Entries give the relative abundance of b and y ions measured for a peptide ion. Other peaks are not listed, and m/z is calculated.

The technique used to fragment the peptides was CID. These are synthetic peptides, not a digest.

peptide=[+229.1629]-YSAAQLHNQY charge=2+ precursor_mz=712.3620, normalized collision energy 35
393.2336:3 b1
424.1827:8 y3
480.2656:3 b2
500.7743:32 b7(2+)
551.3027:6 b3
557.7958:89 b8(2+)
561.2416:26 y4
622.3398:100 b4
674.3256:11 y5
750.3984:39 b5
802.3842:3 y6
863.4824:65 b6
873.4213:3 y7
944.4584:1 y8
1000.5413:38 b7
1031.4905:4 y9
1114.5842:6 b8

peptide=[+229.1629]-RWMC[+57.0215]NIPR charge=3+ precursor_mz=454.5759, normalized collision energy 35
175.1190:34 y1
193.6393:6 b1(2+)
250.1530:2 y4(2+)
272.1717:37 y2
286.6790:8 b2(2+)
330.1683:6 y5(2+)
352.1992:8 b3(2+)
385.2558:22 y3
386.2713:20 b1
432.2145:52 b4(2+)
488.7282:5 y7(2+)
489.2360:100 b5(2+)
499.2987:44 y4
545.7780:84 b6(2+)
572.3506:21 b2
594.3044:39 b7(2+)
659.3293:37 y5
703.3911:2 b3
790.3698:5 y6
976.4492:3 y7
977.4647:5 b5
1090.5487:3 b6

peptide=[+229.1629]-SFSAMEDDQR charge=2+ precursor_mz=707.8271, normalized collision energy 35
303.1775:51 y2
317.2022:3 b1
418.2045:21 y3
464.2707:4 b2
533.2314:8 y4
551.3027:5 b3
622.3398:11 b4
662.2740:4 y5
753.3802:10 b5
793.3145:4 y6
864.3516:4 y7
882.4229:16 b6
951.3836:7 y8
997.4498:43 b7
1098.4520:8 y9
1112.4768:100 b8
1240.5353:4 b9

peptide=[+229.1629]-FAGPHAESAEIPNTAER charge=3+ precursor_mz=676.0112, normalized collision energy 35
304.1616:2 y2
344.1747:1 y6(2+)
370.2081:18 b5(2+)
377.2386:1 b1
405.7266:12 b6(2+)
448.2757:1 b2
470.2479:29 b7(2+)
476.2463:1 y4
505.2972:12 b3
513.7639:22 b8(2+)
549.2825:6 b9(2+)
590.2892:2 y5
602.3500:4 b4
613.8038:100 b10(2+)
644.3124:11 y12(2+)
687.3420:58 y6
739.4089:6 b5
800.4261:13 y7
810.4460:2 b6
861.9361:3 b15(2+)
926.4574:3 b16(2+)
929.4687:15 y8
939.4886:1 b7
1000.5058:7 y9
1087.5378:9 y10
1216.5804:4 y11
1287.6176:3 y12
1339.6843:1 b11

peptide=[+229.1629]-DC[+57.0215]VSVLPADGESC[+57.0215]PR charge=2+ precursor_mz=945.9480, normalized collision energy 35
345.1971:9 b1
432.2024:1 y3
446.1849:2 y8(2+)
505.2278:9 b2
519.2344:13 y4
604.2962:10 b3
648.2770:2 y5
691.3282:18 b4
705.2985:100 y6
773.8531:6 y14(2+)
790.3967:38 b5
820.3254:16 y7
891.3625:44 y8
903.4807:71 b6
988.4153:49 y9
1000.5335:1 b7
1071.5706:6 b8
1101.4994:19 y10
1186.5975:60 b9
1200.5677:5 y11
1243.6190:1 b10
1287.5997:14 y12
1372.6616:7 b11
1386.6682:4 y13
1459.6936:1 b12
1546.6989:10 y14
1619.7242:2 b13
1716.7771:2 b14

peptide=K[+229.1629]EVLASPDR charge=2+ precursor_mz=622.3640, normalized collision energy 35
175.1190:7 y1
237.6190:2 y4(2+)
273.1375:6 y5(2+)
290.1459:2 y2
350.2338:2 b4(2+)
387.1987:12 y3
429.2683:2 b6(2+)
474.2307:14 y4
487.3078:58 b2
535.3082:2 b8(2+)
545.2678:21 y5
586.3762:34 b3
658.3519:11 y6
699.4603:42 b4
757.4203:54 y7
770.4974:61 b5
857.5294:72 b6
886.4629:3 y8
954.5822:1 b7
1069.6091:100 b8

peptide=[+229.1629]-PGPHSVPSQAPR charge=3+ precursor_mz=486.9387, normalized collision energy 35
175.1190:1 y1
272.1717:1 y2
309.6817:21 b4(2+)
328.1797:25 y6(2+)
343.2088:4 y3
353.1977:39 b5(2+)
377.7140:2 y7(2+)
384.2444:6 b2
402.7319:17 b6(2+)
451.2583:2 b7(2+)
471.2674:9 y4
558.2994:6 y5
558.8036:3 b9(2+)
566.7965:2 y11(2+)
594.3221:2 b10(2+)
618.3561:4 b4
642.8485:1 b11(2+)
655.3522:100 y6
705.3881:2 b5
754.4206:5 y7
804.4565:8 b6
841.4526:5 y8

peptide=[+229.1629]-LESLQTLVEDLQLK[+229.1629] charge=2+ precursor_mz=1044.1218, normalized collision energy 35
343.2543:12 b1
376.2757:42 y1
472.2969:45 b2
489.3598:55 y2
559.3289:46 b3
617.4184:16 y3
644.3897:17 y9(2+)
672.4130:50 b4
730.5024:97 y4
800.4716:64 b5
845.5294:36 y5
872.9984:4 y13(2+)
901.5192:62 b6
974.5720:53 y6
1014.6033:67 b7
1073.6404:46 y7
1113.6716:68 b8
1186.7245:32 y8
1242.7142:38 b9
1287.7721:41 y9
1357.7412:100 b10
1415.8307:12 y10
1470.8253:14 b11
1528.9148:5 y11
1598.8839:18 b12
1615.9468:12 y12
1711.9679:9 b13
1744.9894:9 y13

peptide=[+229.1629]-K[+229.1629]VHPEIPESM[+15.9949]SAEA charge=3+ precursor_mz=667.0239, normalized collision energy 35
412.2813:15 b3(2+)
525.3290:12 b5(2+)
581.8711:54 b6(2+)
611.2341:4 y6
694.9188:23 b8(2+)
738.4348:15 b9(2+)
811.9525:50 b10(2+)
837.3295:12 y8
855.4684:27 b11(2+)
890.9870:100 b12(2+)

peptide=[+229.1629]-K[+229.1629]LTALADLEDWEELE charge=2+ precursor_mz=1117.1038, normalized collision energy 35
586.3762:18 b7(2+)
587.4281:4 b1
642.9182:6 b8(2+)
700.5121:3 b2
705.3090:1 y5
707.4395:9 b9(2+)
764.9530:58 b10(2+)
801.5599:4 b3
857.9926:8 b11(2+)
872.5970:7 b4
922.5139:42 b12(2+)
985.6810:8 b5
987.0352:100 b13(2+)
1043.5773:48 b14(2+)
1056.7181:7 b6
1062.4626:2 y8
1171.7451:16 b7
1284.8291:4 b8
1413.8717:6 b9
1528.8987:9 b10
1714.9780:2 b11

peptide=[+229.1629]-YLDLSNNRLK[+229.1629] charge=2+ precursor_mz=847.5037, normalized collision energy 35
376.2757:12 y1
393.2336:18 b1
480.7930:1 y6(2+)
489.3598:12 y2
506.3176:12 b2
537.3351:64 y7(2+)
594.8485:5 y8(2+)
603.3275:13 b8(2+)
621.3445:100 b3
645.4609:6 y3
651.3906:3 y9(2+)
659.8694:5 b9(2+)
734.4286:14 b4
759.5038:7 y4
821.4606:6 b5
873.5468:4 y5
935.5035:5 b6
960.5788:20 y6
1049.5465:3 b7
1073.6628:97 y7
1188.6898:18 y8
1205.6476:6 b8
1301.7739:19 y9
1318.7317:9 b9

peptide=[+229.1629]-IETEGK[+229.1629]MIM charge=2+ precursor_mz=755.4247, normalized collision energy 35
343.2543:12 b1
472.2969:15 b2
558.8369:34 b6(2+)
573.3445:6 b3
624.3571:79 b7(2+)
680.8992:100 b8(2+)
702.3871:18 b4
808.4622:21 y5
937.5048:7 y6
1038.5525:19 y7
1167.5951:20 y8

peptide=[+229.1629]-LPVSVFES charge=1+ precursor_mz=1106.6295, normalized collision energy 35
343.2543:18 b1
440.3070:3 b2
539.3754:20 b3
568.2613:1 y5
626.4075:35 b4
725.4759:51 b5
764.3825:49 y7
872.5443:45 b6
1001.5869:100 b7